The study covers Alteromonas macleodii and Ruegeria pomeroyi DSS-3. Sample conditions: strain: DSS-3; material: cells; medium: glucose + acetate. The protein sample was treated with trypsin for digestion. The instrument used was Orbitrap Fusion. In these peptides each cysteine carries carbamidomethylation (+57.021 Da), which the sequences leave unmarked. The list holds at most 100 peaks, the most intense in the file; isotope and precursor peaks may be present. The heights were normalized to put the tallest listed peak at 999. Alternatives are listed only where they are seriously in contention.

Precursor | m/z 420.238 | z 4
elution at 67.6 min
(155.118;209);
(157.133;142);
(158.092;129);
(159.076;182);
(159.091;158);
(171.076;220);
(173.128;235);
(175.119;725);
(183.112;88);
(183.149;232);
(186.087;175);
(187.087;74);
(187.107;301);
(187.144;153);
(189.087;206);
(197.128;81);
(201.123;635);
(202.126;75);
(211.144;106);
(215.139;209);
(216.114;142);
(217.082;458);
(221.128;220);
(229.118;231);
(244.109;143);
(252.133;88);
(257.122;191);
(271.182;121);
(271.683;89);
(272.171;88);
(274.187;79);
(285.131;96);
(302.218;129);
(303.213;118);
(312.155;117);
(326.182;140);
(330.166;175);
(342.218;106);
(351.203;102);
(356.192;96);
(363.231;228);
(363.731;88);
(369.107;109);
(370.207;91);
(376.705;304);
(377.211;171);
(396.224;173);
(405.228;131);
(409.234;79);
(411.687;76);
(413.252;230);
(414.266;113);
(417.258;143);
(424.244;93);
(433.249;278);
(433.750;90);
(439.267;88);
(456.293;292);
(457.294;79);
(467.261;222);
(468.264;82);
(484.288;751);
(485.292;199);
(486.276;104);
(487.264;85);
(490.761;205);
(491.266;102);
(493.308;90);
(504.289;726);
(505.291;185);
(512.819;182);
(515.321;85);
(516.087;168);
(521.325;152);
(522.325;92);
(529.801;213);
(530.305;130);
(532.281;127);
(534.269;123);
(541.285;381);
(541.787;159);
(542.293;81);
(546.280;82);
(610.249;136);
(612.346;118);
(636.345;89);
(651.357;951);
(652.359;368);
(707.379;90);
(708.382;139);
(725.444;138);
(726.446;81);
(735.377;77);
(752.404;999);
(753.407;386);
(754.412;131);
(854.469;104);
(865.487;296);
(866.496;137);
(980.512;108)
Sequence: KVGQALTDLTFSNKR
Match confidence: very high, 99%
Monoisotopic mass: 1676.9210 Da
Bond coverage: 11 of 14
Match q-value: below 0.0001
From protein: Large ribosomal subunit protein uL22 (rplV, Q5LW57)
Neutral mass: 1676.923 Da
Explained peaks: 158.092 (y1-NH3) | 175.119 (y1) | 186.087 (GQ internal) | 187.144 (LT-CO internal) | 189.087 (TD-CO internal) | 197.128 (LT-H2O internal) | 201.123 (DL-CO internal) | 202.126 (DL-CO internal iso1) | 211.144 (b2-NH3) | 215.139 (LT internal) | 217.082 (TD internal) | 229.118 (DL internal) | 303.213 (y2) | 312.155 (LTD-H2O internal) | 326.182 (y5²⁺) | 330.166 (LTD internal) | 356.192 (VGQA internal) | 370.207 (GQAL internal) | 376.705 (y6²⁺) | 396.224 (b4-NH3) | 413.252 (b4) | 417.258 (y3) | 424.244 (y7-H2O²⁺) | 433.249 (y7²⁺) | 433.750 (y7²⁺ iso1) | 456.293 (a5) | 457.294 (a5 iso1) | 467.261 (b5-NH3) | 468.264 (b5-NH3 iso1) | 484.288 (b5) | 485.292 (b5 iso1) | 486.276 (y4-H2O) | 487.264 (y4-NH3) | 490.761 (y8²⁺) | 491.266 (y8²⁺ iso1) | 504.289 (y4) | 505.291 (y4 iso1) | 532.281 (y9-H2O²⁺) | 541.285 (y9²⁺) | 541.787 (y9²⁺ iso1) | 542.293 (y9²⁺ iso2) | 651.357 (y5) | 652.359 (y5 iso1) | 735.377 (y6-NH3) | 752.404 (y6) | 753.407 (y6 iso1) | 754.412 (y6 iso2) | 865.487 (y7) | 866.496 (y7 iso1) | 980.512 (y8)